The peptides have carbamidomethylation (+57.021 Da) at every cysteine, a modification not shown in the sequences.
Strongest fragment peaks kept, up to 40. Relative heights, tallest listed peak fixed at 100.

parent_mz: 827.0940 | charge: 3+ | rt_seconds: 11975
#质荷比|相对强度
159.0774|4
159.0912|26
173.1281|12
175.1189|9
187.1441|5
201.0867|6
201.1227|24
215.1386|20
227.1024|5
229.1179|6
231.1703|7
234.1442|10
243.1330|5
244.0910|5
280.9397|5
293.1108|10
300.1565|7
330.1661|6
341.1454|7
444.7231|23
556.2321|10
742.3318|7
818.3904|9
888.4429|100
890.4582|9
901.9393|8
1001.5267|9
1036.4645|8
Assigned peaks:
y2 +SK	234.1442
y8	888.4429
y8 2+	444.7231
y9 +I	1001.5267
b2 +SI	201.1227
a2	173.1281
internal-LE-CO	215.1386
internal-LD	229.1179
internal-LE	243.1330
internal-QD	244.0910
internal-YE	293.1108
internal-LEG	300.1565
internal-LDT	330.1661
internal-PSQQD	556.2321
Top candidate: SILEGILLDTMYEIPSQQDVSK
Probability: 0.60
Measured neutral mass: 2478.260 Da

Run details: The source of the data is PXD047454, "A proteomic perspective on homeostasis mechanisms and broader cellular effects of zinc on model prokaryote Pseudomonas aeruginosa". The analysed material came from Pseudomonas aeruginosa PAO1. Recorded for this sample: material: cells; medium: M9 minimal medium; time: 16 h (mid-log phase). The peptides result from digestion with trypsin. Acquisition instrument: Q Exactive.